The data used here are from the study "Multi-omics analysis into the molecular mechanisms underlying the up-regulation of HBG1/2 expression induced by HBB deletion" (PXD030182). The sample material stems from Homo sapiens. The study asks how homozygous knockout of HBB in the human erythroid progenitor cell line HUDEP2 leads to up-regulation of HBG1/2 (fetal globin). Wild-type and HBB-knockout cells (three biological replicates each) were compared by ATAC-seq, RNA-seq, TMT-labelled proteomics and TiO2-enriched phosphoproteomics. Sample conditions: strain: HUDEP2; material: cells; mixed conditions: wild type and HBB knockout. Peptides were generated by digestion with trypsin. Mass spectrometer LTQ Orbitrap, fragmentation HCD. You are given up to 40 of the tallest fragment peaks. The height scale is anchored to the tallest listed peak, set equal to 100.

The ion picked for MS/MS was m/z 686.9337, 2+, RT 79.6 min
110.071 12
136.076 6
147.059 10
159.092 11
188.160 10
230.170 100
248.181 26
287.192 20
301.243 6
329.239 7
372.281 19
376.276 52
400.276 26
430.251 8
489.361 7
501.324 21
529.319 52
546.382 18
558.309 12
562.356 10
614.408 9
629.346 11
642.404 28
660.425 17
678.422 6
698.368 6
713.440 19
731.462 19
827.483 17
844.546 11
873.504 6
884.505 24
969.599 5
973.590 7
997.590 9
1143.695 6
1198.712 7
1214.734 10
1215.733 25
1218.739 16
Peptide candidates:
#1 [TMT6plex]-GLELANGIK[TMT6plex], 99%
Modified residues: a TMT 6/10/11-plex tag on the N-terminus and a TMT 6/10/11-plex tag on K9
Precursor error: +2.7 ppm
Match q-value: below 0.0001
Source protein: Insulin-degrading enzyme (IDE, P14735)
Protein positions: 66-74
Protein's organism: Homo sapiens
Measured neutral mass: 1371.853 Da
Order not shown by the fragments: none
Peaks accounted for: y1 (376.276), y2 (489.361), y3 (546.382), y4 (660.425), y5 (731.462), y6 (844.546), y7 (973.590), b1 (287.192), b2 (400.276), b3 (529.319), b4 (642.404), b5 (713.440), b6 (827.483), b7 (884.505), b8 (997.590), a2 (372.281), a3 (501.324), a4 (614.408), a8 (969.599), prec-NH3^2 (678.422), whole tag (230.170)